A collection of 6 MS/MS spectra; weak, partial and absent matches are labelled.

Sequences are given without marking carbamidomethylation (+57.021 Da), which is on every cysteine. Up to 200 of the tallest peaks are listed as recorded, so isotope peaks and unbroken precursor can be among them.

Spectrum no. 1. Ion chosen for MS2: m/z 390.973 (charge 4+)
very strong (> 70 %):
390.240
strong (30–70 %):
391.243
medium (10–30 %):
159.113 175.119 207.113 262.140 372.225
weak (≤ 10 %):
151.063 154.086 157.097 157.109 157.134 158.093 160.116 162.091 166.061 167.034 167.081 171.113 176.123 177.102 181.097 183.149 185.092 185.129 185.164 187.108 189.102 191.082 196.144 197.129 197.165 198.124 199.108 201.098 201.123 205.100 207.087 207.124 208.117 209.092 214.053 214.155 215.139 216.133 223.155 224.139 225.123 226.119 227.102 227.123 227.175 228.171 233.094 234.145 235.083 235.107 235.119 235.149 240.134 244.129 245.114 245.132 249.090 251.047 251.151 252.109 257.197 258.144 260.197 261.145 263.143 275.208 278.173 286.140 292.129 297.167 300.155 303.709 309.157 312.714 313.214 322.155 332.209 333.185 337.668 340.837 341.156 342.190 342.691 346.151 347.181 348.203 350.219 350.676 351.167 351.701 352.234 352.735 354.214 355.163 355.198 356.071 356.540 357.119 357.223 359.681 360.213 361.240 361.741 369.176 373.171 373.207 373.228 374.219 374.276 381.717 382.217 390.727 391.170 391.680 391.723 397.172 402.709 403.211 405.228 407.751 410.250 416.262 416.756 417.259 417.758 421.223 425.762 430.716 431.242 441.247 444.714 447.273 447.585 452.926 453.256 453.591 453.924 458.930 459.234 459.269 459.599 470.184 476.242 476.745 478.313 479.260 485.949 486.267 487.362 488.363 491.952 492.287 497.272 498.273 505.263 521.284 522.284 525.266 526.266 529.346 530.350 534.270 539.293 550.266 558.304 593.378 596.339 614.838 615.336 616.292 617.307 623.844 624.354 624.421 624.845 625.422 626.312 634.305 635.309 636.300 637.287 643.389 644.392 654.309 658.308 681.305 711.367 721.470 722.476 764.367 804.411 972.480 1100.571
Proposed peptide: SVKEN(-nh3)GLEPHLVKK - fair
Fragment assignments: [(159.113, "a2"), (160.116, "a2 iso1"), (187.108, "b2"), (257.197, "y2-H2O"), (275.208, "y2"), (300.155, "GLE internal"), (312.714, "y5++"), (313.214, "y5++ iso1"), (347.181, "b7-H2O++"), (348.203, "PHL internal"), (350.219, "HLV internal"), (355.163, "KEN(-nh3) internal"), (361.240, "y6++"), (361.741, "y6++ iso1"), (374.276, "y3"), (397.172, "EN(-nh3)GL internal"), (416.756, "y7-H2O++"), (417.259, "y7-H2O++ iso1"), (417.758, "y7-H2O++ iso2"), (425.762, "y7++"), (447.273, "PHLV internal"), (458.930, "y12+++"), (459.269, "y12+++ iso1"), (459.599, "y12+++ iso2"), (478.313, "HLVK internal"), (487.362, "y4"), (488.363, "y4 iso1"), (491.952, "y13+++"), (492.287, "y13+++ iso1"), (614.838, "y11-H2O++"), (615.336, "y11-NH3++"), (623.844, "y11++"), (624.421, "y5"), (625.422, "y5 iso1"), (711.367, "b7"), (721.470, "y6"), (722.476, "y6 iso1")]

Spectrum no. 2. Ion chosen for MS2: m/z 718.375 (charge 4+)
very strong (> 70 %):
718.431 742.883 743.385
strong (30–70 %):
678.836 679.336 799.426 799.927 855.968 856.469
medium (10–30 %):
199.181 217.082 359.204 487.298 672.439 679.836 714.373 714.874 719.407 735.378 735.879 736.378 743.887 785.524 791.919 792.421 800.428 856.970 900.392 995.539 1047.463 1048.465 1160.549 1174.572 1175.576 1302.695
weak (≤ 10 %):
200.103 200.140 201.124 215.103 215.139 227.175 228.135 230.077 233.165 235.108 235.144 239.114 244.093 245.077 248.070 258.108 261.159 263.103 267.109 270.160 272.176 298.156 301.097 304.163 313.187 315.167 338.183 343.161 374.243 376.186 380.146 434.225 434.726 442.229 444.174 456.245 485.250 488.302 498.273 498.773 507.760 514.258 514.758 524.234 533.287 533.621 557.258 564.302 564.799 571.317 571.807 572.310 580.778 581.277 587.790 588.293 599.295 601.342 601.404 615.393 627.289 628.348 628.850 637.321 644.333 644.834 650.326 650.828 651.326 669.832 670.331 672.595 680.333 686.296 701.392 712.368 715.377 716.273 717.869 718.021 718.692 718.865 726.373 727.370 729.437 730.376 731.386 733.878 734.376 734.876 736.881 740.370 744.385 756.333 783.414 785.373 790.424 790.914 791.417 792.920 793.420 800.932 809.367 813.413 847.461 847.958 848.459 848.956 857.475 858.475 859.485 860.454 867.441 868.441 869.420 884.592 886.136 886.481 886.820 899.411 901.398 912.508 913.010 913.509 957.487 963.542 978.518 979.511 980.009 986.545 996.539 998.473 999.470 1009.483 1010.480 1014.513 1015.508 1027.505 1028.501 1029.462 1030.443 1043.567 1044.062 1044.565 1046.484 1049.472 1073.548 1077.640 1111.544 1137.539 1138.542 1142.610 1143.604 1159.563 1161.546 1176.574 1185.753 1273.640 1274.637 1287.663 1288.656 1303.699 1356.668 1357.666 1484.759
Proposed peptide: LAQEN(deam)EVDFILLGGDLFHENKPSRK - good
Mods: deamidation on N5
Monoisotopic mass: 2869.4610 Da
Organism: Homo sapiens
Fragment assignments: [(199.181, "IL-CO internal"), (200.103, "AQ internal"), (215.103, "VD internal"), (217.082, "EN(deam)-CO internal"), (227.175, "IL internal"), (228.135, "LGG internal"), (230.077, "GGD internal"), (233.165, "FI-CO internal"), (235.108, "DF-CO internal"), (239.114, "HE-CO internal"), (244.093, "EN internal"), (245.077, "EN(deam) internal"), (258.108, "QE internal"), (261.159, "FI internal"), (263.103, "DF internal"), (267.109, "HE internal"), (313.187, "b3"), (343.161, "LGGD internal"), (374.243, "FIL internal"), (376.186, "DFI internal"), (442.229, "b4"), (444.174, "AQEN(deam) internal"), (487.298, "y4"), (488.302, "y4 iso1"), (498.273, "y8++"), (498.773, "y8++ iso1"), (533.287, "y14+++"), (557.258, "b5"), (571.807, "y9++"), (572.310, "y9++ iso1"), (615.393, "y5"), (628.348, "y10++"), (628.850, "y10++ iso1"), (686.296, "b6"), (714.373, "y12++"), (714.874, "y12++ iso1"), (715.377, "y12++ iso2"), (729.437, "y6"), (733.878, "y13-H2O++"), (734.376, "y13-NH3++"), (734.876, "y13-NH3++ iso1"), (742.883, "y13++"), (743.385, "y13++ iso1"), (743.887, "y13++ iso2"), (744.385, "y13++ iso3"), (785.373, "b7"), (790.424, "y14-H2O++"), (790.914, "y14-NH3++"), (791.417, "y14-NH3++ iso1"), (799.426, "y14++"), (799.927, "y14++ iso1"), (800.428, "y14++ iso2"), (800.932, "y14++ iso3"), (847.461, "y15-NH3++"), (847.958, "y15-NH3++ iso1"), (848.459, "y15-NH3++ iso2"), (855.968, "y15++"), (856.469, "y15++ iso1"), (856.970, "y15++ iso2"), (857.475, "y15++ iso3"), (858.475, "y7"), (859.485, "y7 iso1"), (900.392, "b8"), (901.398, "b8 iso1"), (912.508, "y16++"), (913.010, "y16++ iso1"), (913.509, "y16++ iso2"), (978.518, "y8-NH3"), (995.539, "y8"), (996.539, "y8 iso1"), (1029.462, "b9-H2O"), (1030.443, "b9-NH3"), (1043.567, "y18++"), (1044.062, "y18++ iso1"), (1044.565, "y18++ iso2"), (1047.463, "b9"), (1048.465, "b9 iso1"), (1049.472, "b9 iso2"), (1142.610, "y9"), (1143.604, "y9 iso1"), (1160.549, "b10"), (1161.546, "b10 iso1"), (1273.640, "b11"), (1274.637, "b11 iso1"), (1484.759, "y13")]

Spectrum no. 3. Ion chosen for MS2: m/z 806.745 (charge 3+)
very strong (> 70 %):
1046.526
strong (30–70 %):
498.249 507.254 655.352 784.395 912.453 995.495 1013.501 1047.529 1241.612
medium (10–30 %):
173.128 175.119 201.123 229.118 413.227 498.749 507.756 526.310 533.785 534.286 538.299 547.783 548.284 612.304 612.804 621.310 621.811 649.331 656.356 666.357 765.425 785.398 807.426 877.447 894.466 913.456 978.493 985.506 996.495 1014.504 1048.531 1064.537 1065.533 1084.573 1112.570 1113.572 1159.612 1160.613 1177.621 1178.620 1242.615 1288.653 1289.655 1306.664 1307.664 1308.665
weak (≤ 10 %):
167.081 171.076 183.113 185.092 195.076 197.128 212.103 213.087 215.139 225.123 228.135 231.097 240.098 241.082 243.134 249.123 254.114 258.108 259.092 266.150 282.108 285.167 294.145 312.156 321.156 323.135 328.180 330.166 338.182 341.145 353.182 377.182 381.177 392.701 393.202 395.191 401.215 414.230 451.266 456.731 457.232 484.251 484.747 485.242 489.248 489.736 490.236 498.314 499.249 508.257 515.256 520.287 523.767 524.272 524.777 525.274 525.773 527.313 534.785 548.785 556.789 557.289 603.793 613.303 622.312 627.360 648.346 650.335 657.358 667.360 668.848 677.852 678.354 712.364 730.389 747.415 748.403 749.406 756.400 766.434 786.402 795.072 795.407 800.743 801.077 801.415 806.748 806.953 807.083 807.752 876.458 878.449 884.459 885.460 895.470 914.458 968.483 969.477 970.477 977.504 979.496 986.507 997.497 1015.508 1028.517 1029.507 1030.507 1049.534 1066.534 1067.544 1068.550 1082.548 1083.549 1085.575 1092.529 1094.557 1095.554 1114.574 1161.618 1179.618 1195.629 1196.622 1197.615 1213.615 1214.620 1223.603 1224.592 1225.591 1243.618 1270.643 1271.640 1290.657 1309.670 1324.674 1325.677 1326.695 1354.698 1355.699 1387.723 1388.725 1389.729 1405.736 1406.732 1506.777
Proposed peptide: RQQLEEQTVELST(-h2o)EVQSLYR - fair; alternatively RQQLEEQTVELS(-h2o)TEVQSLYR - speculative
These differ only in where the modification sits.
Organism: Homo sapiens
Fragment assignments under the best match: [(171.076, "ST(-h2o) internal"), (173.128, "TV-CO internal"), (175.119, "y1"), (183.113, "TV-H2O internal"), (185.092, "T(-h2o)E-CO internal"), (195.076, "T(-h2o)E-H2O internal"), (201.123, "TV internal"), (213.087, "T(-h2o)E internal"), (215.139, "LE-CO internal"), (225.123, "LE-H2O internal"), (228.135, "VQ internal"), (229.118, "VE internal"), (231.097, "EE-CO internal"), (240.098, "EQ-H2O internal"), (241.082, "EE-H2O internal"), (243.134, "LE internal"), (258.108, "EQ internal"), (259.092, "EE internal"), (285.167, "b2"), (294.145, "T(-h2o)EV-H2O internal"), (312.156, "T(-h2o)EV internal"), (321.156, "y2-NH3"), (328.180, "b5++"), (330.166, "TVE internal"), (338.182, "y2"), (392.701, "b6++"), (393.202, "b6++ iso1"), (413.227, "b3"), (414.230, "b3 iso1"), (451.266, "y3"), (456.731, "b7++"), (457.232, "b7++ iso1"), (498.249, "b8-H2O++"), (498.314, "a4"), (498.749, "b8-H2O++ iso1"), (499.249, "QQLE internal"), (507.254, "b8++"), (507.756, "b8++ iso1"), (508.257, "b8++ iso2"), (520.287, "y4-H2O"), (523.767, "y9-H2O++"), (524.272, "y9-H2O++ iso1"), (524.777, "y9-H2O++ iso2"), (526.310, "b4"), (527.313, "b4 iso1"), (538.299, "y4"), (547.783, "b9-H2O++"), (548.284, "b9-H2O++ iso1"), (548.785, "b9-H2O++ iso2"), (556.789, "b9++"), (557.289, "b9++ iso1"), (612.304, "b10-H2O++"), (612.804, "b10-H2O++ iso1"), (613.303, "b10-H2O++ iso2"), (621.310, "b10++"), (621.811, "b10++ iso1"), (622.312, "b10++ iso2"), (627.360, "a5"), (648.346, "y5-H2O"), (649.331, "y5-NH3"), (650.335, "y5-NH3 iso1"), (655.352, "b5"), (656.356, "b5 iso1"), (657.358, "b5 iso2"), (666.357, "y5"), (667.360, "y5 iso1"), (668.848, "b11-H2O++"), (677.852, "b11++"), (678.354, "b11++ iso1"), (712.364, "b12-H2O++"), (747.415, "y6-H2O"), (748.403, "y6-NH3"), (749.406, "y6-NH3 iso1"), (756.400, "a6"), (765.425, "y6"), (766.434, "y6 iso1"), (784.395, "b6"), (785.398, "b6 iso1"), (786.402, "b6 iso2"), (800.743, "prec-H2O+++"), (801.077, "prec-NH3+++"), (801.415, "prec-NH3+++ iso1"), (806.748, "prec+++"), (807.083, "prec+++ iso1"), (876.458, "y7-H2O"), (877.447, "y7-NH3"), (878.449, "y7-NH3 iso1"), (884.459, "a7"), (885.460, "a7 iso1"), (894.466, "y7"), (895.470, "y7 iso1"), (912.453, "b7"), (913.456, "b7 iso1"), (914.458, "b7 iso2"), (977.504, "y8"), (985.506, "a8"), (986.507, "a8 iso1"), (995.495, "b8-H2O"), (996.495, "b8-H2O iso1"), (997.497, "b8-H2O iso2"), (1013.501, "b8"), (1014.504, "b8 iso1"), (1015.508, "b8 iso2"), (1046.526, "y9-H2O"), (1047.529, "y9-H2O iso1"), (1048.531, "y9-H2O iso2"), (1049.534, "y9-H2O iso3"), (1064.537, "y9"), (1065.533, "y9 iso1"), (1066.534, "y9 iso2"), (1067.544, "y9 iso3"), (1084.573, "a9"), (1085.575, "a9 iso1"), (1094.557, "b9-H2O"), (1095.554, "b9-H2O iso1"), (1112.570, "b9"), (1113.572, "b9 iso1"), (1114.574, "b9 iso2"), (1159.612, "y10-H2O"), (1160.613, "y10-H2O iso1"), (1161.618, "y10-H2O iso2"), (1177.621, "y10"), (1178.620, "y10 iso1"), (1179.618, "y10 iso2"), (1213.615, "a10"), (1214.620, "a10 iso1"), (1223.603, "b10-H2O"), (1224.592, "b10-NH3"), (1225.591, "b10-NH3 iso1"), (1241.612, "b10"), (1242.615, "b10 iso1"), (1243.618, "b10 iso2"), (1288.653, "y11-H2O"), (1289.655, "y11-H2O iso1"), (1290.657, "y11-H2O iso2"), (1306.664, "y11"), (1307.664, "y11 iso1"), (1308.665, "y11 iso2"), (1309.670, "y11 iso3"), (1326.695, "a11"), (1354.698, "b11"), (1355.699, "b11 iso1"), (1387.723, "y12-H2O"), (1388.725, "y12-H2O iso1"), (1389.729, "y12-H2O iso2"), (1405.736, "y12"), (1406.732, "y12 iso1"), (1506.777, "y13")]

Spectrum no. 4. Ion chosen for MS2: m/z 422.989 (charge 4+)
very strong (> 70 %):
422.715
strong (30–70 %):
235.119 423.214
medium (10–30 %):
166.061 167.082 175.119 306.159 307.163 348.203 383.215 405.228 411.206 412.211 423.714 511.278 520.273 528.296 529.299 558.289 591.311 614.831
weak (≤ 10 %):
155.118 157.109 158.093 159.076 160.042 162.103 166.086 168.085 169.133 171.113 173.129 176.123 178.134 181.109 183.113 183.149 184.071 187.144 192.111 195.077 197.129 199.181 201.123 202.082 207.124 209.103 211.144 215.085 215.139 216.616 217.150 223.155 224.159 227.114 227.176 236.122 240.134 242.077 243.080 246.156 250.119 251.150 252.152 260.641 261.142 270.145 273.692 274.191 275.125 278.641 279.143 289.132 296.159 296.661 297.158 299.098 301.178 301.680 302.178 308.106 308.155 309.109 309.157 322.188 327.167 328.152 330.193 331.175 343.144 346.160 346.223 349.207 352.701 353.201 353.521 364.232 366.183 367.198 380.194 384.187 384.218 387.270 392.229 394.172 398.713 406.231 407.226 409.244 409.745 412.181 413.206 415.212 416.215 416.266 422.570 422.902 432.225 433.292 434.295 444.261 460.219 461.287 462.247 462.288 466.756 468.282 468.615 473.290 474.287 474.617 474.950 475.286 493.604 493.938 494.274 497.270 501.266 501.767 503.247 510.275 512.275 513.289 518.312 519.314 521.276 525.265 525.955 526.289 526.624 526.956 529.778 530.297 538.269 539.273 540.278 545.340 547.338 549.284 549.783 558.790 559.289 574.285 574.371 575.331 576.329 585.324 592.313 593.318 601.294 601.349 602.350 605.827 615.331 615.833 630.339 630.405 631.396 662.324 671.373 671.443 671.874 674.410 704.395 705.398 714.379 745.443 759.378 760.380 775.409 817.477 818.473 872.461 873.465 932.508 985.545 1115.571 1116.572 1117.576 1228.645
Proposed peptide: LPHIIGGS(-h2o)DLIAHHAR - fair; alternatively LPHIIGGSD(-h2o)LIAHHAR - speculative
These differ only in where the modification sits.
Organism: Homo sapiens
Fragment assignments under the best match: [(157.109, "y1-H2O"), (158.093, "y1-NH3"), (166.061, "GGS(-h2o)-H2O internal"), (175.119, "y1"), (176.123, "y1 iso1"), (183.149, "a2"), (184.071, "GGS(-h2o) internal"), (192.111, "y3++"), (211.144, "b2"), (242.077, "GS(-h2o)D internal"), (246.156, "y2"), (260.641, "y4++"), (261.142, "y4++ iso1"), (296.159, "y5++"), (296.661, "y5++ iso1"), (297.158, "IGGS(-h2o) internal"), (299.098, "GGS(-h2o)D internal"), (322.188, "IAH internal"), (330.193, "b3-H2O"), (346.160, "AHH internal"), (348.203, "b3"), (349.207, "b3 iso1"), (352.701, "y6++"), (353.201, "y6++ iso1"), (353.521, "y10+++"), (364.232, "HII internal"), (383.215, "y3"), (384.218, "y3 iso1"), (409.244, "y7++"), (409.745, "y7++ iso1"), (433.292, "a4"), (434.295, "a4 iso1"), (461.287, "b4"), (462.288, "b4 iso1"), (466.756, "y8++"), (493.604, "y14+++"), (493.938, "y14+++ iso1"), (494.274, "y14+++ iso2"), (501.266, "y9++"), (501.767, "y9++ iso1"), (503.247, "y4-NH3"), (518.312, "PHIIG internal"), (520.273, "y4"), (521.276, "y4 iso1"), (525.955, "y15+++"), (526.289, "y15+++ iso1"), (526.624, "y15+++ iso2"), (526.956, "y15+++ iso3"), (529.778, "y10++"), (549.284, "y11-H2O++"), (549.783, "y11-H2O++ iso1"), (558.289, "y11++"), (558.790, "y11++ iso1"), (559.289, "y11++ iso2"), (574.285, "y5-NH3"), (574.371, "b5"), (575.331, "PHIIGG internal"), (591.311, "y5"), (592.313, "y5 iso1"), (593.318, "y5 iso2"), (605.827, "y12-H2O++"), (614.831, "y12++"), (615.331, "y12++ iso1"), (615.833, "y12++ iso2"), (631.396, "b6"), (671.373, "y13++"), (671.874, "y13++ iso1"), (704.395, "y6"), (705.398, "y6 iso1"), (817.477, "y7"), (818.473, "y7 iso1"), (872.461, "b9"), (873.465, "b9 iso1"), (932.508, "y8"), (985.545, "b10"), (1115.571, "y11"), (1116.572, "y11 iso1"), (1117.576, "y11 iso2"), (1228.645, "y12")]

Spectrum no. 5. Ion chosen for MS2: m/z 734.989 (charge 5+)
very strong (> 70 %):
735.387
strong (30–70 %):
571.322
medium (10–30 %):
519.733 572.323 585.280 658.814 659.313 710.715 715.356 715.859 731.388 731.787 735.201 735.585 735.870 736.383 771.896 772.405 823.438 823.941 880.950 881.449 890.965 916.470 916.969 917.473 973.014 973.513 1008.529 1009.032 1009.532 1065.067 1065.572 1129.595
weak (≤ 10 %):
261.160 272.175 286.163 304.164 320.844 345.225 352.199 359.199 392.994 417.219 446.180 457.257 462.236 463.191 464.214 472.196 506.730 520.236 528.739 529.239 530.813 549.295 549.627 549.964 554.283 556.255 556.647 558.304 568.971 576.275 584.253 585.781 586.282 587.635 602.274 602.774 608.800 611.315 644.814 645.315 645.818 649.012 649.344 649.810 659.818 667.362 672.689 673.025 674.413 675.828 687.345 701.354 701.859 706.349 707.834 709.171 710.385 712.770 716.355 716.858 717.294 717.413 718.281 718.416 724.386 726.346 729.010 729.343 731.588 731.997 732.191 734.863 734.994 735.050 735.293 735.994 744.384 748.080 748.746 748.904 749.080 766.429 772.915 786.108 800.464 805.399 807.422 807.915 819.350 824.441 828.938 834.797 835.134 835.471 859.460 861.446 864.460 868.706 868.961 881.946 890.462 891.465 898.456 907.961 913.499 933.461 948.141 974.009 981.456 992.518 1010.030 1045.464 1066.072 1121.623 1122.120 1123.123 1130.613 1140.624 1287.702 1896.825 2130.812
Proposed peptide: ISMDHPHHTLFIILALAN(deam)ANRDEFLTKPEVAR - good
Mods: deamidation on N18
Monoisotopic mass: 3669.9090 Da
Organism: Homo sapiens
Fragment assignments: [(261.160, "LF internal"), (286.163, "y5++"), (345.225, "y3"), (352.199, "HTL internal"), (519.733, "b9-H2O++"), (520.236, "b9-H2O++ iso1"), (528.739, "b9++"), (529.239, "b9++ iso1"), (530.813, "y9++"), (549.295, "y14+++"), (556.255, "a5"), (571.322, "y5"), (572.323, "y5 iso1"), (576.275, "b10-H2O++"), (584.253, "b5"), (585.280, "b10++"), (585.781, "b10++ iso1"), (586.282, "b10++ iso2"), (587.635, "y15+++"), (611.315, "y16+++"), (649.012, "y17+++"), (649.344, "y17+++ iso1"), (649.810, "b11-H2O++"), (658.814, "b11++"), (659.313, "b11++ iso1"), (659.818, "b11++ iso2"), (672.689, "y18+++"), (673.025, "y18+++ iso1"), (706.349, "b12-H2O++"), (710.385, "y19+++"), (710.715, "y19+++ iso1"), (715.356, "b12++"), (715.859, "b12++ iso1"), (716.355, "b12++ iso2"), (716.858, "b12++ iso3"), (731.388, "prec-H2O^5"), (731.588, "prec-NH3^5"), (731.787, "prec-NH3^5 iso1"), (734.994, "prec^5"), (748.080, "y20+++"), (771.896, "b13++"), (772.405, "b13++ iso1"), (800.464, "y7"), (823.438, "y14++"), (823.941, "y14++ iso1"), (824.441, "y14++ iso2"), (834.797, "y22+++"), (835.134, "y22+++ iso1"), (835.471, "y22+++ iso2"), (880.950, "y15++"), (881.449, "y15++ iso1"), (881.946, "y15++ iso2"), (907.961, "y16-NH3++"), (916.470, "y16++"), (916.969, "y16++ iso1"), (917.473, "y16++ iso2"), (973.014, "y17++"), (973.513, "y17++ iso1"), (974.009, "y17++ iso2"), (1008.529, "y18++"), (1009.032, "y18++ iso1"), (1009.532, "y18++ iso2"), (1010.030, "y18++ iso3"), (1065.067, "y19++"), (1065.572, "y19++ iso1"), (1066.072, "y19++ iso2"), (1121.623, "y20++"), (1122.120, "y20++ iso1")]

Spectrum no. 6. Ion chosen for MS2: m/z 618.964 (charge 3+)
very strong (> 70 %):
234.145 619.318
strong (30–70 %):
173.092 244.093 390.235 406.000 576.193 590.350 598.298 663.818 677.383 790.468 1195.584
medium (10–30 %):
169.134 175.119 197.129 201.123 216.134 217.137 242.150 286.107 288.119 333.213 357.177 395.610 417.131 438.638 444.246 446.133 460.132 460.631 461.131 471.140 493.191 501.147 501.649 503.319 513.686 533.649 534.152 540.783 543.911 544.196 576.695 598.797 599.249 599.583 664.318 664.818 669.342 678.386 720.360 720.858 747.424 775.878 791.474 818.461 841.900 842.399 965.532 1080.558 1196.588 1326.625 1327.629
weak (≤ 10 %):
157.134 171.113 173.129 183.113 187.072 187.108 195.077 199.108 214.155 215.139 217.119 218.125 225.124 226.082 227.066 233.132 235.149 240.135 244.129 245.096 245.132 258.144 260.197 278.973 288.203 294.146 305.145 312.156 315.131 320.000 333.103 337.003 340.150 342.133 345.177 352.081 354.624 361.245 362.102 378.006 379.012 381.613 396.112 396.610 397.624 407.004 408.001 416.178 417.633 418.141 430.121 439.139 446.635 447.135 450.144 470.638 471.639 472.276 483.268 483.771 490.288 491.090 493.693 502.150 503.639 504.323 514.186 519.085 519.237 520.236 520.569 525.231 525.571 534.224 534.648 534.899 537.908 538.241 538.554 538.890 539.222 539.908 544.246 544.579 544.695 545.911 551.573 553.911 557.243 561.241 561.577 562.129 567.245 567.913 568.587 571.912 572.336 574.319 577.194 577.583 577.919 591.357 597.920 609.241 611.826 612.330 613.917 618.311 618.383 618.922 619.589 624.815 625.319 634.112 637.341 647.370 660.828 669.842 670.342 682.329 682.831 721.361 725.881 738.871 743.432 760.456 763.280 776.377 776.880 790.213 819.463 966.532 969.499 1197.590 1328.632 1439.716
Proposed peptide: TAN(deam)QLMN(deam)DFAEKETLK - good
Mods: deamidation on N3 and deamidation on N7
Monoisotopic mass: 1853.8717 Da
Organism: Homo sapiens
Fragment assignments: [(173.092, "b2"), (260.197, "y2"), (288.119, "b3"), (315.131, "AN(deam)Q internal"), (357.177, "N(deam)QL internal"), (361.245, "y3"), (362.102, "MN(deam)D internal"), (416.178, "b4"), (472.276, "y4-H2O"), (483.268, "y8++"), (483.771, "y8++ iso1"), (490.288, "y4"), (540.783, "y9++"), (598.298, "y10++"), (598.797, "y10++ iso1"), (663.818, "y11++"), (664.318, "y11++ iso1"), (664.818, "y11++ iso2"), (720.360, "y12++"), (720.858, "y12++ iso1"), (721.361, "y12++ iso2"), (747.424, "y6"), (775.878, "y13-NH3++"), (776.377, "y13-NH3++ iso1"), (776.880, "y13-NH3++ iso2"), (818.461, "y7"), (819.463, "y7 iso1"), (841.900, "y14++"), (842.399, "y14++ iso1"), (965.532, "y8"), (966.532, "y8 iso1"), (1080.558, "y9"), (1195.584, "y10"), (1196.588, "y10 iso1"), (1197.590, "y10 iso2"), (1326.625, "y11"), (1327.629, "y11 iso1"), (1328.632, "y11 iso2"), (1439.716, "y12")]

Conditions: The sample comes from Homo sapiens. The peptides result from digestion with trypsin. Acquisition was done on Orbitrap Exploris 480. Fragment m/z values are singly charged equivalents where a charge could be assigned, and as recorded otherwise.